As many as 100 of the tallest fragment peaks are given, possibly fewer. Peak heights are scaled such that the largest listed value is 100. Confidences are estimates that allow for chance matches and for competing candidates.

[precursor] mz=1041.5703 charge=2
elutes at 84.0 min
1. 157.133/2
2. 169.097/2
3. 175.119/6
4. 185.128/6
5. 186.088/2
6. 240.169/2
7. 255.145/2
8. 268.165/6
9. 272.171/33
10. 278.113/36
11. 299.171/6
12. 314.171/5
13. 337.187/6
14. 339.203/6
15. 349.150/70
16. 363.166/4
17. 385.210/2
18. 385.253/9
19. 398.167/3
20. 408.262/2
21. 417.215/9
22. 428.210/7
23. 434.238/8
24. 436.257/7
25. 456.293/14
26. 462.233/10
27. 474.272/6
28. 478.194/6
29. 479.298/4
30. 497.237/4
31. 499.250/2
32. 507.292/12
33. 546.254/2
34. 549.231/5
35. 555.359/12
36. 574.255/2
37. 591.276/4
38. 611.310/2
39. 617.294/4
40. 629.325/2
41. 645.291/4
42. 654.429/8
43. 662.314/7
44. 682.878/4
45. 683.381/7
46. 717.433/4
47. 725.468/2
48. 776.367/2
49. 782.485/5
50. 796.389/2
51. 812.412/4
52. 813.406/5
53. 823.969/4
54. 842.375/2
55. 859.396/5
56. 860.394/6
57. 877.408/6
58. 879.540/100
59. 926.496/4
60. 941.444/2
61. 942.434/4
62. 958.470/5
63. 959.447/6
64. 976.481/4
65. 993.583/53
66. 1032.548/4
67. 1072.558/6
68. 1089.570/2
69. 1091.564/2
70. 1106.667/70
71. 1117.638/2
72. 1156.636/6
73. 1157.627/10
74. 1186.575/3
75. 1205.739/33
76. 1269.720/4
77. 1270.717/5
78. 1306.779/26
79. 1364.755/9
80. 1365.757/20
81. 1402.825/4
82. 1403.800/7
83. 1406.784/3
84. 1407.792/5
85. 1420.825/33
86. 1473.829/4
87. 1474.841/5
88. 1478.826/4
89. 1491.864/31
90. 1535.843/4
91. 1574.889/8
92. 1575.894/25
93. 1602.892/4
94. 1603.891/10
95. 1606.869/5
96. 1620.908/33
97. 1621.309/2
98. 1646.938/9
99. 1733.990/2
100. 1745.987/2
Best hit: YNAIEANTVLNPGAVVALPR (confident, 99%)
Modifications: none | Formula: C93H152N26O28 | Theoretical neutral mass: 2081.1269 Da | Species: Paracoccus denitrificans | Neutral mass: 2081.126 Da
Fragment assignments: int AI-CO 157.13 | y1 175.12 | int AI 185.13 | int NA 186.09 | y2-NH3 255.15 | y2 272.17 | b2 278.11 | int NAI 299.17 | int AIE 314.17 | b3 349.15 | int AIEA 385.21 | y3 385.25 | int NAIE 428.21 | a4 434.24 | y4 456.29 | b4 462.23 | y5 555.36 | b5-NH3 574.26 | b5 591.28 | b6-NH3 645.29 | y6 654.43 | b6 662.31 | y7 725.47 | y8 782.49 | b8-H2O 859.40 | b8 877.41 | y9 879.54 | b9-H2O 958.47 | b9-NH3 959.45 | b9 976.48 | y10 993.58 | y11 1106.67 | b11-NH3 1186.58 | y12 1205.74 | y13 1306.78 | y14-H2O 1402.83 | y14-NH3 1403.80 | y14 1420.83 | y15-NH3 1474.84 | y15 1491.86 | y16-H2O 1602.89 | y16-NH3 1603.89 | y16 1620.91 | y17 1733.99

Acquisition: Sample species: Paracoccus denitrificans SD1. The enzyme used for digestion was trypsin. Which instrument and fragmentation? Orbitrap Exploris 480 and HCD.